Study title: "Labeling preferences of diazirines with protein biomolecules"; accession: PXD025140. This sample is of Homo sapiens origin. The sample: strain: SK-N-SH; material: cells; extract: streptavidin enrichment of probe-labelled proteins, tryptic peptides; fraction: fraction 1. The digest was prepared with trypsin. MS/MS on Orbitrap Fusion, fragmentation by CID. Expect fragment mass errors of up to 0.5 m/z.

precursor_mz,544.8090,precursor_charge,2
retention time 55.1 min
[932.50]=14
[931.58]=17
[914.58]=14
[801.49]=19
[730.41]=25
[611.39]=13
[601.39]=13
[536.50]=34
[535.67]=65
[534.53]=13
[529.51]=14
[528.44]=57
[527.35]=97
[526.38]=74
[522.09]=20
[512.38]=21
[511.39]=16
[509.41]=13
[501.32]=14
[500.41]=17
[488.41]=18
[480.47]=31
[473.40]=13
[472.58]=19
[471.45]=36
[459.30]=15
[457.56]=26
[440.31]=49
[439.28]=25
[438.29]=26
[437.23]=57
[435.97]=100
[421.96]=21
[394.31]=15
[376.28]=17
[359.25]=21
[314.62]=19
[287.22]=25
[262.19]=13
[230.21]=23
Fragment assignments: y4 at 488.41, b3 +[TMT6plex]-ELE at 601.39, b5 +EA at 801.49, b6 +L at 914.58, b1 or y3 at 359.25, y6 or b4 at 730.41, precursor-18^2 at 535.67
Rank 1: [TMT6plex]-ELEEALR
Estimated confidence: 70%
Other candidates: [TMT6plex]-LEEEALR 15%; [TMT6plex]-ELEEAIR 5%; [TMT6plex]-EIEEALR 5%